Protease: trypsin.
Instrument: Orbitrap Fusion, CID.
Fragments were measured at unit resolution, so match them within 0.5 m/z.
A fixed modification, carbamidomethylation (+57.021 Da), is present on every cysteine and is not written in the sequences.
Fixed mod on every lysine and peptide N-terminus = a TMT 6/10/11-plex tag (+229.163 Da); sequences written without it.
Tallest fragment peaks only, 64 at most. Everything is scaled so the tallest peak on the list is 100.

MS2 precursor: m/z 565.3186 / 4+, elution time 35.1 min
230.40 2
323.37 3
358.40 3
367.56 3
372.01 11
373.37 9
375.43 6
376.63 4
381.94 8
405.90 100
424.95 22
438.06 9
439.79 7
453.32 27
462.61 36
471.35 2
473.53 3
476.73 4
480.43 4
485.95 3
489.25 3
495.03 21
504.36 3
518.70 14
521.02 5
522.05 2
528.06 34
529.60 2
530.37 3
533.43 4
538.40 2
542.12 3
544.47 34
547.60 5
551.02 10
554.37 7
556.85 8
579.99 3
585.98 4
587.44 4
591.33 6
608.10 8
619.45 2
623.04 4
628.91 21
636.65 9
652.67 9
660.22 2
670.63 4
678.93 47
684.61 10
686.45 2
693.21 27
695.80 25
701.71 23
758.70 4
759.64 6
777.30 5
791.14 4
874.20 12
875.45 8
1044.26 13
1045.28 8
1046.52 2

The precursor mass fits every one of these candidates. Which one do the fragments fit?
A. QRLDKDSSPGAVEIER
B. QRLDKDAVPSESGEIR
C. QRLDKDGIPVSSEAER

QRLDKDGIPVSSEAER, choice C. Ion types: b and y; matched: 13 for A, 16 for B and 27 for C.

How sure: 99%
Fragment ions:
504.36,y4
591.33,y5
777.30,y7
874.20,y8
438.06,y8++
372.01,b4++
636.65,b7++
693.21,b8++
462.61,b8+++
791.14,b10++
528.06,b10+++
556.85,b11+++
652.67,b14+++
695.80,b15+++